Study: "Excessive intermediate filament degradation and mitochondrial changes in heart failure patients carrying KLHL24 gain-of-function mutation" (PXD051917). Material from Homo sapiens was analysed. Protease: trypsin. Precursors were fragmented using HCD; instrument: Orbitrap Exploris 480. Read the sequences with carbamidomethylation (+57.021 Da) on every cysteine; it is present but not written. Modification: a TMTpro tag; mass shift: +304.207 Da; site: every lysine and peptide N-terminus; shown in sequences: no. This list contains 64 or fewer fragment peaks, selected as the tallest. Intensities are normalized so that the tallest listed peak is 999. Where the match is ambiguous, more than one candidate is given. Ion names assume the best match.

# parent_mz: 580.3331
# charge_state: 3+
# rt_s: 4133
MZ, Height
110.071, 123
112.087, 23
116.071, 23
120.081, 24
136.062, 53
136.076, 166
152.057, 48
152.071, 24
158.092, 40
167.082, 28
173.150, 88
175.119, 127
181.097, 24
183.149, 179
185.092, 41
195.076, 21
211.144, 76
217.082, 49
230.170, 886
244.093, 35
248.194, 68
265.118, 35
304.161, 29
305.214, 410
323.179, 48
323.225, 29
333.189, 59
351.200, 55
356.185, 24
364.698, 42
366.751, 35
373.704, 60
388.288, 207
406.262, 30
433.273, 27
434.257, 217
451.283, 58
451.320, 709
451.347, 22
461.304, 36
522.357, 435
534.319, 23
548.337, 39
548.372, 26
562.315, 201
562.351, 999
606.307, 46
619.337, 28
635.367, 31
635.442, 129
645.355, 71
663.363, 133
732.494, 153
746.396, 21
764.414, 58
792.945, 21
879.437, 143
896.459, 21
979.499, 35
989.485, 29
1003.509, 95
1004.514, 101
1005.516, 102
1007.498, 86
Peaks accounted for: 451.32 [y1 +K], 522.36 [y2 +A], 635.44 [y3 +L], 732.49 [y4 +P], 366.75 [y4(2+)], 434.26 [b1 +E], 562.32 [b2 +Q], 663.36 [b3 +T], 764.41 [b4 +T], 879.44 [b5 +D], 1007.50 [b6 +Q], 645.36 [b3-H2O], 746.40 [b4-H2O], 989.49 [b6-H2O], 406.26 [a1], 534.32 [a2], 635.37 [a3], 979.50 [a6], 305.21 [whole tag]
Hits:
- EQTTDQPLAK, probability 99%
Mods: only the fixed ones; Monoisotopic mass: 1737.9758 Da; Mass error: +1.0 ppm; Matched intensity: 40%; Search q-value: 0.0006; Neutral mass: 1737.977 Da; Order taken from the database: none